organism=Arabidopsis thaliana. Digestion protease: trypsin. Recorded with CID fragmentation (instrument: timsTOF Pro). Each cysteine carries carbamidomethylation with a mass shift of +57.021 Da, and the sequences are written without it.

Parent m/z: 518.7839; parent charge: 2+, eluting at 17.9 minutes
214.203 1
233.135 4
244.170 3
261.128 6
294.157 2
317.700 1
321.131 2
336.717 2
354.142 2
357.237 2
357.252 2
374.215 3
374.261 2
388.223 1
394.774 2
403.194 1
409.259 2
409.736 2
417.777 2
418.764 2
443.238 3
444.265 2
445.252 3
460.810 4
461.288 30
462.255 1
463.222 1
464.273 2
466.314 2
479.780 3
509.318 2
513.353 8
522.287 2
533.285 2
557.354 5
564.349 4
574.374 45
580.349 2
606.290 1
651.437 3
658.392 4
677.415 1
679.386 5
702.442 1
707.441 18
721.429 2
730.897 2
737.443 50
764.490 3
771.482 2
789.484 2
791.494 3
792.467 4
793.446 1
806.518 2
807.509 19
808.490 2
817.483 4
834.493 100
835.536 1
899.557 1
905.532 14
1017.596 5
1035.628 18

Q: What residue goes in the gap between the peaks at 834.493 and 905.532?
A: The match is alanine (A): gap 71.039, residue mass 71.037.

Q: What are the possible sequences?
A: MAPYISAKR
Estimated confidence: very high

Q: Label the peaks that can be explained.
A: 834.49: y7, 737.44: y6, 574.37: y5, 461.29: y4, 905.53: y8, 261.13: int. PY, 445.25: int. APYI, 444.27: y4-NH3

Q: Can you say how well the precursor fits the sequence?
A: The error is -0.3 ppm, given a calculated m/z of 518.7840.